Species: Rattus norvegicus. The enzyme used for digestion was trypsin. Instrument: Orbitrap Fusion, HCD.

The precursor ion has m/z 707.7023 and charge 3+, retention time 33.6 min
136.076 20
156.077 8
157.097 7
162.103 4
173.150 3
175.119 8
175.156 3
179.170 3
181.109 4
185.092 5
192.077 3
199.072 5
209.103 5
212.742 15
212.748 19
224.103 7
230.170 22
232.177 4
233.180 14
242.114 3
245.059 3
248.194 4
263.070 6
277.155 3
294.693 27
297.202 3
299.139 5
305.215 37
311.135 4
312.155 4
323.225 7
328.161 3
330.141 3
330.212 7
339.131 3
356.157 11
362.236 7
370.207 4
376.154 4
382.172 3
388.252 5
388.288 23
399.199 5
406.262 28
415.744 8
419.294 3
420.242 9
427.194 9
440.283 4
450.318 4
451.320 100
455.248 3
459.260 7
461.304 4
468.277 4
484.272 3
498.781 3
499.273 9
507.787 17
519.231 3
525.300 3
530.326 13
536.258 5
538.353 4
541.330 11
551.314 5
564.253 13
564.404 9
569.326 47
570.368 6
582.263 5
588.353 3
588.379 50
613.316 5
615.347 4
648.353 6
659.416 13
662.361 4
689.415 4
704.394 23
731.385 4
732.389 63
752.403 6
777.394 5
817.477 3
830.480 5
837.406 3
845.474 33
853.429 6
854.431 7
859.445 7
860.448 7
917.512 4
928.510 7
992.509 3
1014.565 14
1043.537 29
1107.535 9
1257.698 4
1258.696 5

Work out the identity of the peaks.
451.320 -> y1, 588.379 -> y2, 294.693 -> y2 2+, 659.416 -> y3, 330.212 -> y3 2+, 830.480 -> y5, 415.744 -> y5 2+, 917.512 -> y6, 459.260 -> y6 2+, 1014.565 -> y7, 507.787 -> y7 2+, 406.262 -> b1, 569.326 -> b2, 732.389 -> b3, 845.474 -> b4, 992.509 -> b5, 1107.535 -> b6, 570.368 -> y2-H2O, 498.781 -> y7-H2O 2+, 499.273 -> y7-NH3 2+, 551.314 -> b2-H2O, 928.510 -> b5-CH4SO, 1043.537 -> b6-CH4SO, 541.330 -> a2, 704.394 -> a3, 817.477 -> a4, 157.097 -> PS-CO internal, 181.109 -> AH-CO internal, 185.092 -> PS internal, 209.103 -> AH internal, 224.103 -> PSG-H2O internal, 242.114 -> PSG internal, 263.070 -> M(ox)D internal, 277.155 -> YL internal, 330.141 -> SGNA internal, 356.157 -> PSGN internal, 376.154 -> LM(ox)D internal, 427.194 -> PSGNA internal, 564.253 -> PSGNAH internal, 136.076 -> imm. Y, 305.215 -> tag ion

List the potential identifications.
(tmtpro)-TYYLM(ox)DPSGNAHK(tmtpro) 99%